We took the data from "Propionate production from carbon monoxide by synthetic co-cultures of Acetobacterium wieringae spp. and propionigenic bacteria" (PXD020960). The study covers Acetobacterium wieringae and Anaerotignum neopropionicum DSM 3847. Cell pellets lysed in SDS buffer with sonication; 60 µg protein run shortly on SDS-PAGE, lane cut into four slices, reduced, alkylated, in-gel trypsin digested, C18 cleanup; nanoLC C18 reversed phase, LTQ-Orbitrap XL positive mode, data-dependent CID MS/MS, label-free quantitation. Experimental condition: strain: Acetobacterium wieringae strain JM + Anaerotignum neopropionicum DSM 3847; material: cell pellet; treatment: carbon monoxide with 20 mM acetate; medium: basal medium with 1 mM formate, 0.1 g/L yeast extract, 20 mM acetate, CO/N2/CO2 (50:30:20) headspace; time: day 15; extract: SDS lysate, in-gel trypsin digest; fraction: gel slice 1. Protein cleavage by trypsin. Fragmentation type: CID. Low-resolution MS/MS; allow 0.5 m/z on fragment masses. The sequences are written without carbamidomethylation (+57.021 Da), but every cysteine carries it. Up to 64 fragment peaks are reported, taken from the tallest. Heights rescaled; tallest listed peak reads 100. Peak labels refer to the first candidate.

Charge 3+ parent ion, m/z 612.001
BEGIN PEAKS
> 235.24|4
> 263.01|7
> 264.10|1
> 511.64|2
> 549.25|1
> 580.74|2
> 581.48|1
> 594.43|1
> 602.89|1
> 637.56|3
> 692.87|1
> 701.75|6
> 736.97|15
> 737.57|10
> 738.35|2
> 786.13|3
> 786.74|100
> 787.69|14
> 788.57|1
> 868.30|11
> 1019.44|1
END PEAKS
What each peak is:
a2	235.24
b2	263.01
y11^2+	580.74
y12^2+	637.56
y13^2+	701.75
b15-H2O^2+	786.13
y15^2+	786.74
y16^2+	868.30
Assignment: VYVAQIAMGADKNQVVK, probability 90%
Elemental formula: C81H136N22O24S | Share of listed intensity explained: 72% | Bonds covered: 5 of 16 | Source protein: Pyruvate:ferredoxin oxidoreductase (nifJ_3, A0A136WEC6) | Location: 1041-1057 | Peptide ends: one end was not made by the enzyme | Stretches of unproven order: V3-A4, A7-K17